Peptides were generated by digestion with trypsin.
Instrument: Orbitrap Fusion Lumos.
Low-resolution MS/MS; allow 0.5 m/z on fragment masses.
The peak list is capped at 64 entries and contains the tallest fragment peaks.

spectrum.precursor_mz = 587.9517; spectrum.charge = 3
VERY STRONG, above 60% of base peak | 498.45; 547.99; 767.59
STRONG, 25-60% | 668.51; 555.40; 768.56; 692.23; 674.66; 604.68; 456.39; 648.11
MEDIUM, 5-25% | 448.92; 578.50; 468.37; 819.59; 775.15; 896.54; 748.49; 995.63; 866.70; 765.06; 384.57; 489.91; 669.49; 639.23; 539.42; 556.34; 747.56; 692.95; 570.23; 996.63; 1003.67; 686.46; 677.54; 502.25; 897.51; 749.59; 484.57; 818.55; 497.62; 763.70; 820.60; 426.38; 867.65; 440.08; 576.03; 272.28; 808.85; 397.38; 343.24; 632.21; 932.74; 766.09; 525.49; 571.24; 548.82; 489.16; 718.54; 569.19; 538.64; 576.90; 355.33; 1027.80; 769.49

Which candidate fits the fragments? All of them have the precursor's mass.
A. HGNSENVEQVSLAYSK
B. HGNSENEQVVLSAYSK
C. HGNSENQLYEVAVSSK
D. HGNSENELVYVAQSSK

B = HGNSENEQVVLSAYSK. Matches among the b and y ions: 14 for A, 19 for B, 8 for C and 8 for D.

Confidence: high, 99%
Fragment ions:
  397.38 y(3)
  448.92 b(8)++
  468.37 y(4)
  525.49 b(5)
  547.99 b(10)++
  555.40 y(5)
  556.34 y(5) iso1
  604.68 b(11)++
  648.11 b(12)++
  668.51 y(6)
  669.49 y(6) iso1
  674.66 b(13)-H2O++
  718.54 y(13)-H2O++
  765.06 b(14)++
  767.59 y(7)
  768.56 y(7) iso1
  808.85 b(15)++
  866.70 y(8)
  867.65 y(8) iso1
  896.54 b(8)
  897.51 b(8) iso1
  995.63 b(9)
  996.63 b(9) iso1